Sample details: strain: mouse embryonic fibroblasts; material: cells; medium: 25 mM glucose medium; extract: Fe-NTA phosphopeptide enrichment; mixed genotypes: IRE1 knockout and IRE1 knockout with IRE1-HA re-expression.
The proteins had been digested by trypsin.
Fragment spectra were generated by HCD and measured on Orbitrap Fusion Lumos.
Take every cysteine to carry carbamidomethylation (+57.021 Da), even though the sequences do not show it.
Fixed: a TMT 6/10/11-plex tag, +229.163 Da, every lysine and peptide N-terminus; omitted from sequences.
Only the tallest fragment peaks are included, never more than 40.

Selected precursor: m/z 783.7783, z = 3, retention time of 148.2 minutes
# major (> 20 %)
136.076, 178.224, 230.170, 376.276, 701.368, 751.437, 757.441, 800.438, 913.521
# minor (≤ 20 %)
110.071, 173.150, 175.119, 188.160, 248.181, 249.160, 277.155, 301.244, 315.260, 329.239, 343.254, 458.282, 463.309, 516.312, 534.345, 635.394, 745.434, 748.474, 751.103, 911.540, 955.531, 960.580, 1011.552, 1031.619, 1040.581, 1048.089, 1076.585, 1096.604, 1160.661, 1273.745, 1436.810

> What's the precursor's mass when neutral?
The neutral mass is 2348.313 Da, from (m/z − 1.00728) × 3.

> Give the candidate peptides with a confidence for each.
#1 VEAGDVIYIEANSGAVKR (99%)

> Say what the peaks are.
136.076 Imm-Y, 175.119 y1, 230.170 intact tag, 249.160 internal IY-CO, 277.155 internal IY, 301.244 a1, 329.239 b1, 458.282 b2, 516.312 y8++, 701.368 b5, 800.438 b6, 913.521 b7, 960.580 y7, 1031.619 y8, 1076.585 b8, 1160.661 y9, 1273.745 y10, 1436.810 y11

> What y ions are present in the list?
y1, y7, y8, y9, y10 and y11.